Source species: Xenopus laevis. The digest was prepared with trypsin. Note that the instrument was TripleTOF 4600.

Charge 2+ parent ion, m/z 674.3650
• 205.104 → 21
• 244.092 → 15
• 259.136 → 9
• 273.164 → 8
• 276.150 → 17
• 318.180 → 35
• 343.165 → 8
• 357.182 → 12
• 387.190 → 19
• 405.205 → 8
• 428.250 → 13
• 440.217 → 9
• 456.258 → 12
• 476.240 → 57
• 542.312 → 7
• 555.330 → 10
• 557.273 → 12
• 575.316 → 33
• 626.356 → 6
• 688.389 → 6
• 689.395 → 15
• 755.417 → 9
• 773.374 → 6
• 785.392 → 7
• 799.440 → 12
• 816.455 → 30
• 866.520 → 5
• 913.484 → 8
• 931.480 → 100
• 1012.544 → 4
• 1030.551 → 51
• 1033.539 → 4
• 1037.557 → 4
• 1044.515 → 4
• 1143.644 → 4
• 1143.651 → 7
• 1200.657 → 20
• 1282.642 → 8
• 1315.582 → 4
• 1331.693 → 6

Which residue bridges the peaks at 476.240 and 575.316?
The two peaks differ by 99.076; this matches valine (V), residue mass 99.068.

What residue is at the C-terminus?
The residue is lysine (K).

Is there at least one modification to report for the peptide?
The answer is no.

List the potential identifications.
FGLVDQLVAEEK (confident, 99%)

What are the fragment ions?
276.150 [y2]; 405.205 [y3]; 476.240 [y4]; 575.316 [y5]; 688.389 [y6]; 816.455 [y7]; 931.480 [y8]; 1030.551 [y9]; 1143.644 [y10]; 1200.657 [y11]; 318.180 [b3]; 259.136 [y2-NH3]; 387.190 [y3-H2O]; 799.440 [y7-NH3]; 913.484 [y8-H2O]; 1012.544 [y9-H2O]; 755.417 [b7-H2O]; 343.165 [internal VDQ]; 357.182 [internal DQL]

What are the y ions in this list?
y2, y3, y4, y5, y6, y7, y8, y9, y10 and y11.

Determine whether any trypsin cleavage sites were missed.
No missed cleavages.

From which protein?
Enoyl-CoA delta isomerase 1, mitochondrial (eci1.L, Q6IR83), residues 217 to 228.

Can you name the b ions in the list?
b3.